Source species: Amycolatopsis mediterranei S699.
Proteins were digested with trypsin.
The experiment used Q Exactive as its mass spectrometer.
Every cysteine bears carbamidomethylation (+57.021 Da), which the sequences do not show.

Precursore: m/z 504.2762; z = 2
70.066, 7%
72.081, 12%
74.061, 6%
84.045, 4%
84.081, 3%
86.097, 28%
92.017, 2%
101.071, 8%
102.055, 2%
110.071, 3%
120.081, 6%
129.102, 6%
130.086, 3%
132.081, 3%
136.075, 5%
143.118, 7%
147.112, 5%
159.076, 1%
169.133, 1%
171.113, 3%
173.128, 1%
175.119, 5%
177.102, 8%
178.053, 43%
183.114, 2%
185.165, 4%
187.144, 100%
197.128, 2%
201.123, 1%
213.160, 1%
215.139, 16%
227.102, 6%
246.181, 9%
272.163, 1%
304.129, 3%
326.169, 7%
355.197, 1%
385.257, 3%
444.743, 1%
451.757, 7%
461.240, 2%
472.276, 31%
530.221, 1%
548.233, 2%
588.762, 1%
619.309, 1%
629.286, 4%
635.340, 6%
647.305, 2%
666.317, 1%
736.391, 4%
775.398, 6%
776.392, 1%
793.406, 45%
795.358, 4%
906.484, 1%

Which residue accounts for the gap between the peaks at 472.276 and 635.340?
Gap of 163.064 observed, consistent with residue mass 163.063 for tyrosine (Y).

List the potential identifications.
TLGTYPEVK
P(correct): 0.99

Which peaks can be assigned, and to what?
70.066 = imm(P) | 72.081 = imm(V) | 74.061 = a1+ | 84.045 = imm(E-H2O) | 84.081 = imm(K-NH3) | 86.097 = imm(L/I) | 102.055 = imm(E) | 129.102 = y1-H2O+ | 130.086 = y1-NH3+ | 136.075 = imm(Y) | 143.118 = int LG-CO | 147.112 = y1+ | 159.076 = int GT | 171.113 = int LG | 187.144 = a2+ | 197.128 = b2-H2O+ | 215.139 = b2+ | 227.102 = int PE | 246.181 = y2+ | 272.163 = b3+ | 326.169 = int PEV | 355.197 = b4-H2O+ | 444.743 = y8-H2O++ | 472.276 = y4+ | 635.340 = y5+ | 736.391 = y6+ | 775.398 = y7-H2O+ | 793.406 = y7+ | 906.484 = y8+

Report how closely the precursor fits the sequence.
Calculated m/z: 504.2740; error: +4.3 ppm.

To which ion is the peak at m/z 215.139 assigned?
m/z 215.139 = b2+; the first 2 residues (TL), charge 1+.

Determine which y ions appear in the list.
y1, y2, y4, y5, y6, y7 and y8.

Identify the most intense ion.
The peak at m/z 187.144 comes from a2+, that is, the first 2 residues (TL), charge 1+, minus CO.